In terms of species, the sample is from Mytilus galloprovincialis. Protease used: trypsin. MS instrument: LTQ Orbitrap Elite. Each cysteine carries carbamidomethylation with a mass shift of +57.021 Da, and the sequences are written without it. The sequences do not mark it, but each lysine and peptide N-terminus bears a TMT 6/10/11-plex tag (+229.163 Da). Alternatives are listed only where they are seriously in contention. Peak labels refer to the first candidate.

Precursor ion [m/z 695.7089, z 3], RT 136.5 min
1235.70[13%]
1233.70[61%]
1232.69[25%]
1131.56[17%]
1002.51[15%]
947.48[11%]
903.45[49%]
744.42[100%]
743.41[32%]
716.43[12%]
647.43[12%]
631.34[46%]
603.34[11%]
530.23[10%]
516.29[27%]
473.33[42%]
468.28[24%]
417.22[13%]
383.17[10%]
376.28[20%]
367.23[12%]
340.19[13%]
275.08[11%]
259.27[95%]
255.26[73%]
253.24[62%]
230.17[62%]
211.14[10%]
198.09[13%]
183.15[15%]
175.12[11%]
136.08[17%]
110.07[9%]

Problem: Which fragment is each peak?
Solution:
y1: 175.12
y4: 417.22
y5: 516.29
y7: 743.41
y8: 903.45
y9: 1002.51
y10: 1131.56
b1: 367.23
b2: 468.28
b3: 631.34
b4: 744.42
a3: 603.34
a4: 716.43
internal LP-CO: 183.15
internal LP: 211.14
internal CN: 275.08
internal PLE: 340.19
immonium H: 110.07
immonium Y: 136.08
whole tag: 230.17

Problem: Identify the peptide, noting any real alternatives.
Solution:
- HTYLPLEVCNIVGGQR (confidence 99%)

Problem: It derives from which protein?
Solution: Protein argonaute-1 (A0A140H128), residues 369 to 384 (not unique: other genes encoding it, 2).

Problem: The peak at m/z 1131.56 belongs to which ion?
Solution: That peak, m/z 1131.56, is y10: the last 10 residues (EVCNIVGGQR), charge 1+.